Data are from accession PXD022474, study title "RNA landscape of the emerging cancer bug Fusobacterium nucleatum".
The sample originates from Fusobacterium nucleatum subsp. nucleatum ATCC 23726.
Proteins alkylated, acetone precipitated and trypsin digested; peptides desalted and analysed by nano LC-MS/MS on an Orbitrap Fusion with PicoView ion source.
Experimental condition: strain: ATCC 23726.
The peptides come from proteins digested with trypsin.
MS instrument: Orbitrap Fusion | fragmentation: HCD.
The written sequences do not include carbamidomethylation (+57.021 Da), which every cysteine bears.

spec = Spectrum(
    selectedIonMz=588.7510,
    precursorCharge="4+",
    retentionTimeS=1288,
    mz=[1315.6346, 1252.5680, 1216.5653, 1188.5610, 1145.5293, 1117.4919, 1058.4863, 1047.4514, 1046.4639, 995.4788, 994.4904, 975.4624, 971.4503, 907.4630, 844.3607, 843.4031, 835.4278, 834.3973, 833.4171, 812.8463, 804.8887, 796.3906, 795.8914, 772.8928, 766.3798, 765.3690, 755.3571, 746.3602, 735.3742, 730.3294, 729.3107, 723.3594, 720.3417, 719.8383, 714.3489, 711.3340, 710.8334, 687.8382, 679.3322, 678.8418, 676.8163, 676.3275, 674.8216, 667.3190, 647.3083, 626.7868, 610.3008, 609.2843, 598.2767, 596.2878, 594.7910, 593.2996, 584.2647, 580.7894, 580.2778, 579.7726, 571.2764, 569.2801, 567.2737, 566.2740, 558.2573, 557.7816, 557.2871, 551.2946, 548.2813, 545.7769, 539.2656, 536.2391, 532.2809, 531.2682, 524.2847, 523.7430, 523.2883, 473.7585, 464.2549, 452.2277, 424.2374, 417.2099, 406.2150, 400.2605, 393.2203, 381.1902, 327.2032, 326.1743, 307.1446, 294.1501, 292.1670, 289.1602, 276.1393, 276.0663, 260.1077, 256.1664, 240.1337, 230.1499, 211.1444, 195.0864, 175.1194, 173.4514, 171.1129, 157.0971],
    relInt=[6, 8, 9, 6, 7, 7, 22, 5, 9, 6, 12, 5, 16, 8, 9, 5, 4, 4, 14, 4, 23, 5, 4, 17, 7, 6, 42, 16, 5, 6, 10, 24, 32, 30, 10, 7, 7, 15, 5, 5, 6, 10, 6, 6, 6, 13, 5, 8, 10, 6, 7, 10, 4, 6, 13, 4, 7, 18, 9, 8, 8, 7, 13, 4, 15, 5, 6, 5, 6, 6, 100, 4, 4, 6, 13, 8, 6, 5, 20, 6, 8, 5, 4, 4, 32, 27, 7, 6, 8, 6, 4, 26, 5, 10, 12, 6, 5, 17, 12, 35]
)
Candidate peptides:
* YKEDTKPLDEECDCYVCK | fairly high, 90%
Backbone bonds with an ion: 9 of 17
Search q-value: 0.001
From protein: Queuine tRNA-ribosyltransferase (tgt, Q8RDN0)
Organism: Fusobacterium nucleatum
Measured neutral mass: 2350.975 Da
Fragment annotation: 260.1077 = b4-NH3++; 292.1670 = b2+; 307.1446 = y2+; 393.2203 = a3+; 406.2150 = y3+; 536.2391 = b4+; 545.7769 = b9++; 569.2801 = y4+; 610.3008 = b10++; 674.8216 = b11++; 729.3107 = y5+
Likely interfering peptide: GVVASVGHSGASYEAVM(ox)K (3+, m/z 588.96): 157.0971 = b2+; 256.1664 = b3+; 294.1501 = y2+; 327.2032 = b4+; 464.2549 = y4+; 593.2996 = y5+; 843.4031 = y7+; 971.4503 = y9+; 1058.4863 = y10+; 1252.5680 = y12+